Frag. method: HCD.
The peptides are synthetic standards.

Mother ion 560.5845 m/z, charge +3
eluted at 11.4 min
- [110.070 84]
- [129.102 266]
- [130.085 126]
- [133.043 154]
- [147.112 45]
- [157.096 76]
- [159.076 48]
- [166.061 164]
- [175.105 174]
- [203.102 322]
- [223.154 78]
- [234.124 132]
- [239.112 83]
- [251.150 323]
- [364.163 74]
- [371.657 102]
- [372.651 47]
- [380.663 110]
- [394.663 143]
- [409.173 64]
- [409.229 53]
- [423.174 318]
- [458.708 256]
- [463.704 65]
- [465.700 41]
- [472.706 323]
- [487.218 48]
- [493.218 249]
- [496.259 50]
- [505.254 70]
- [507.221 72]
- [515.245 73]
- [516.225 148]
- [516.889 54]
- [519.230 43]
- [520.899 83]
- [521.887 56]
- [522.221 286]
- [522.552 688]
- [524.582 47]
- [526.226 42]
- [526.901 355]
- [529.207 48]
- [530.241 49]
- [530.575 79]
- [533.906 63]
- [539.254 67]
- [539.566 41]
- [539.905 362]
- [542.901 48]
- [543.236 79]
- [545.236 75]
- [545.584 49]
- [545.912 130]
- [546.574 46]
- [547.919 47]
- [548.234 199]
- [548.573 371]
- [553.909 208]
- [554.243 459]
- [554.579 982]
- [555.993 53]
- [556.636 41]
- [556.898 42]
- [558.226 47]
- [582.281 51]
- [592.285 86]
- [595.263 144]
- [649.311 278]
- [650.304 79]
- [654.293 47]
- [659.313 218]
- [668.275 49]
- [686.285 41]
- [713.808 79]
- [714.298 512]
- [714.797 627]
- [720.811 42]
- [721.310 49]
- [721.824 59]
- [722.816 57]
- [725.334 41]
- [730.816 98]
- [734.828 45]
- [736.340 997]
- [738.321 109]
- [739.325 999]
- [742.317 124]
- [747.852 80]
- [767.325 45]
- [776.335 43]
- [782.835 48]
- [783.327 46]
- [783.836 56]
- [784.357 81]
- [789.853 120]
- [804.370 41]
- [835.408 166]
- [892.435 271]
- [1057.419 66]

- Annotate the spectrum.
  110.070: imm(H)
129.102: int. GV-CO
133.043: imm(C(cam))
157.096: int. GV
175.105: a2
203.102: b2
394.663: b6++
423.174: b7++
463.704: b8-H2O++
472.706: b8++
493.218: y13+++
505.254: y4
507.221: b9-H2O++
515.245: y10++
516.225: b9++
526.901: y14+++
554.579: prec-H2O+++
592.285: y5
595.263: y11++
649.311: y6
650.304: y12-H2O++
659.313: y12++
668.275: b12++
730.816: y13-NH3++
736.340: y7
739.325: y13++
789.853: y14++
835.408: y8
892.435: y9

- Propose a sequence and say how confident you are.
  TTC[Carbamidomethyl]KC[Carbamidomethyl]HGVSGSC[Carbamidomethyl]AVR [very high, 99%]